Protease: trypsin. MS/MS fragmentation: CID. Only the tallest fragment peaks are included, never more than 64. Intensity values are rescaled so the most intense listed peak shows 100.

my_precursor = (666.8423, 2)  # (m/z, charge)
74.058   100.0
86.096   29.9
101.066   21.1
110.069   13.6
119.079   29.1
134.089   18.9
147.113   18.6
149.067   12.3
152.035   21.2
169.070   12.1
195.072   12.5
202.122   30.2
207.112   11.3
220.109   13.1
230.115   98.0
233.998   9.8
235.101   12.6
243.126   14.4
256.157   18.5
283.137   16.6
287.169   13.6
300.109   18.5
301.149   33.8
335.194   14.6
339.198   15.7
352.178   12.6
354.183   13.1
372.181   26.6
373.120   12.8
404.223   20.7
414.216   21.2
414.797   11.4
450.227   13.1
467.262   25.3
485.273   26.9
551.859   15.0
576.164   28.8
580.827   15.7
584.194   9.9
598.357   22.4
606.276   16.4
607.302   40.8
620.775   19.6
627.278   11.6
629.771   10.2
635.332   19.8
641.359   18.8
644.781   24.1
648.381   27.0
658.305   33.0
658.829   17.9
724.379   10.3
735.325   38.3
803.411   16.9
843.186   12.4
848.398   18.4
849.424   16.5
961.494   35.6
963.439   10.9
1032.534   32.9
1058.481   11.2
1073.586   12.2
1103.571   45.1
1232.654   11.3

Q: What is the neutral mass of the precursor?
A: In daltons, 1331.670, from (m/z − 1.00728) × 2.

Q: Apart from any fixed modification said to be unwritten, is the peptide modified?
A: Negative.

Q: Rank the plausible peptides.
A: TQAALLEAMQEK
Confidence: very high

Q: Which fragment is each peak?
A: 74.058 T immonium, 86.096 L/I immonium, 147.113 y1, 202.122 a2, 230.115 b2, 283.137 b3-H2O, 301.149 b3, 354.183 b4-H2O, 372.181 b4, 467.262 b5-H2O, 485.273 b5, 598.357 b6, 735.325 y6, 961.494 y8, 1032.534 y9, 1103.571 y10

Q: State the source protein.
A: ATPase AAA (moxR4, I3R418), residues 159 to 170.

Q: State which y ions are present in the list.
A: y1, y6, y8, y9 and y10.

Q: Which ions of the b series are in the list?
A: b2, b3, b4, b5 and b6.